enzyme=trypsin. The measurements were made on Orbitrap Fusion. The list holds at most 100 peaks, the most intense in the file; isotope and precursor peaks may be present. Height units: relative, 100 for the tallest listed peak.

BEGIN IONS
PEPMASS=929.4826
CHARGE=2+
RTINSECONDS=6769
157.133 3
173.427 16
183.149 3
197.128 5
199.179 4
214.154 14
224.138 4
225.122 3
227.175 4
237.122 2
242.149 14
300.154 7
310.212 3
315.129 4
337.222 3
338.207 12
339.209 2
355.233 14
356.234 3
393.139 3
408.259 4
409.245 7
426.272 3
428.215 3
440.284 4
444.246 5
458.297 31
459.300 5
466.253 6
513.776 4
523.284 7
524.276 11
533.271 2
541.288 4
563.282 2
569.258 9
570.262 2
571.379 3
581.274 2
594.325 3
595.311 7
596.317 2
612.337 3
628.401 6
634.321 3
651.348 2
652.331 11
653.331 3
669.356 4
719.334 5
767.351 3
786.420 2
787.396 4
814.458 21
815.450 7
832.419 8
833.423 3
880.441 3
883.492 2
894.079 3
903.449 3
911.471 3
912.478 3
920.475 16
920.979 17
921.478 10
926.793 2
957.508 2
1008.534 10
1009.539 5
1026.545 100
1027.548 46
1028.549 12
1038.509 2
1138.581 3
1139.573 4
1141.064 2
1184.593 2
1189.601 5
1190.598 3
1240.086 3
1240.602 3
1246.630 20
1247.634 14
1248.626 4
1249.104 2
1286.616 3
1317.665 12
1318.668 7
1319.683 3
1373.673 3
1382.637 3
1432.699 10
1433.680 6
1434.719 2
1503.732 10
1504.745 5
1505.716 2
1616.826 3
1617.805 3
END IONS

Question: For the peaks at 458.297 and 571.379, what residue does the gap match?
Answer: The two peaks differ by 113.082; this matches leucine or isoleucine (L/I), residue mass 113.084.

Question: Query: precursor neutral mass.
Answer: Neutral mass = 2 × (m/z − 1.00728) = 1856.951 Da.

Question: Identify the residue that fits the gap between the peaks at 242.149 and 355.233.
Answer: The spacing of 113.084 matches leucine or isoleucine (L/I), whose residue mass is 113.084.

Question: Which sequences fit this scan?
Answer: QLLADAGYPN[Deamidated]GEGLPTLK
Confidence: 0.95

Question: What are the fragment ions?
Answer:
- int. LL-CO, 199.179
- a_2+, 214.154
- b_2-H2O+, 224.138
- b_2-NH3+, 225.122
- int. LL, 227.175
- b_2+, 242.149
- int. LAD, 300.154
- int. ADAG, 315.129
- b_3-H2O+, 337.222
- b_3-NH3+, 338.207
- b_3-NH3+ isotope, 339.209
- b_3+, 355.233
- b_3+ isotope, 356.234
- b_4-H2O+, 408.259
- b_4-NH3+, 409.245
- b_4+, 426.272
- y_4-H2O+, 440.284
- y_4+, 458.297
- y_4+ isotope, 459.300
- y_10++, 513.776
- b_5-H2O+, 523.284
- b_5-NH3+, 524.276
- int. PN[Deamidated]GEGL, 569.258
- int. PN[Deamidated]GEGL isotope, 570.262
- y_5+, 571.379
- b_6-H2O+, 594.325
- y_11++, 595.311
- b_6+, 612.337
- y_6+, 628.401
- b_7-H2O+, 651.348
- b_7-NH3+, 652.331
- b_7-NH3+ isotope, 653.331
- b_7+, 669.356
- y_8+, 814.458
- b_8+, 832.419
- b_8+ isotope, 833.423
- b_9-H2O+, 911.471
- b_9-H2O+ isotope, 912.478
- parent-H2O++, 920.475
- parent-H2O++ isotope, 920.979
- parent-H2O++ 2nd isotope, 921.478
- y_10-H2O+, 1008.534
- y_10-H2O+ isotope, 1009.539
- y_10+, 1026.545
- y_10+ isotope, 1027.548
- y_10+ 2nd isotope, 1028.549
- y_11+, 1189.601
- y_11+ isotope, 1190.598
- y_12+, 1246.630
- y_12+ isotope, 1247.634
- y_12+ 2nd isotope, 1248.626
- y_13+, 1317.665
- y_13+ isotope, 1318.668
- y_14+, 1432.699
- y_15+, 1503.732
- y_15+ isotope, 1504.745
- y_16+, 1616.826

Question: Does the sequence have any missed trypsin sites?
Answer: No missed cleavages.

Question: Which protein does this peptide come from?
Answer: ABC transporter, substrate-binding protein, family 5 (CLOSTASPAR_05381, C0D7Y4, [Clostridium] asparagiforme), residues 380 to 397.

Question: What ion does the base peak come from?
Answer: m/z 1026.545 corresponds to y_10+, i.e. the last 10 residues (PNGEGLPTLK), charge 1+.